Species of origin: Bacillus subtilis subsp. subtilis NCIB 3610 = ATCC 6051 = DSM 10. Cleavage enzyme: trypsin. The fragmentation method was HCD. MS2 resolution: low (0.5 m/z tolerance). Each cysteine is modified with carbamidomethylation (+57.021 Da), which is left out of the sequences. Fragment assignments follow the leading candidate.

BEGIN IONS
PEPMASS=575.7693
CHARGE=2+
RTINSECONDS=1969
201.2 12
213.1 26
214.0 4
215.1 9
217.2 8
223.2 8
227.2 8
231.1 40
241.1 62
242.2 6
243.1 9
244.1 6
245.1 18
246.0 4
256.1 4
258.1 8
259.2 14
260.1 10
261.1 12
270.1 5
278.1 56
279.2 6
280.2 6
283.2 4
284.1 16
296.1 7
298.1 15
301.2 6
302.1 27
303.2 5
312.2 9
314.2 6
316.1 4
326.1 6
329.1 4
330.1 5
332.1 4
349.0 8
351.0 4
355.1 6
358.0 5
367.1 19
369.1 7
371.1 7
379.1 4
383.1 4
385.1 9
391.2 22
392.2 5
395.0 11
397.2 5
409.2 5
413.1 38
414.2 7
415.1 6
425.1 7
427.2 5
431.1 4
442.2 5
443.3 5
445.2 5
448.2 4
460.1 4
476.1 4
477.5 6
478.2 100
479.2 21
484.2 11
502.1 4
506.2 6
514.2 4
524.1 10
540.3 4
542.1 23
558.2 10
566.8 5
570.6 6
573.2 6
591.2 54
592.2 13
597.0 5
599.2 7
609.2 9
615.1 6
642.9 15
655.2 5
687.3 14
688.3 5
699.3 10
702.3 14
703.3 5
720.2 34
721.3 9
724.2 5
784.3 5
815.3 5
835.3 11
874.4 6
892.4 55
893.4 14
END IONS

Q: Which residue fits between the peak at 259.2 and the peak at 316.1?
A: Taking the difference yields 56.9, in agreement with glycine (G), residue mass 57.0.

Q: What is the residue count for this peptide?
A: 10 residues long.

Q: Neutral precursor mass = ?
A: 1149.524 Da, i.e. (m/z − 1.00728) × 2.

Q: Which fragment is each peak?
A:
y2 +MK: 278.1
y3 +L: 391.2
y4 +S: 478.2
y5 +I: 591.2
y6 +E: 720.2
y7 +D: 835.3
y8 +G: 892.4
b2 +EE: 259.2
b3 +G: 316.1
b4 +D: 431.1
y2-NH3: 261.1
y6-H2O: 702.3
y8-H2O: 874.4
b2-H2O: 241.1
b3-H2O: 298.1
b4-H2O: 413.1
b5-H2O: 542.1
b6-H2O: 655.2
a2: 231.1
y3 iso1: 392.2
b4-H2O iso1: 414.2
y4 iso1: 479.2
y5 iso1: 592.2
y6 iso1: 721.3
y8 iso1: 893.4

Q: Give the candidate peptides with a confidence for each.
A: EEGDEISLMK
Confidence in the match: almost certain, 99%

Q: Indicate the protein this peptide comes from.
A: Vegetative protein 296 (sufC, P80866), residues 112 to 121.

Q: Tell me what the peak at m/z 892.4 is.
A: The signal at m/z 892.4 is annotated y8: the last 8 residues (GDEISLMK), charge 1+.

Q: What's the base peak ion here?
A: Identity of m/z 478.2: y4 - the last 4 residues (SLMK), charge 1+.

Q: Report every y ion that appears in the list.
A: y2, y3, y4, y5, y6, y7 and y8.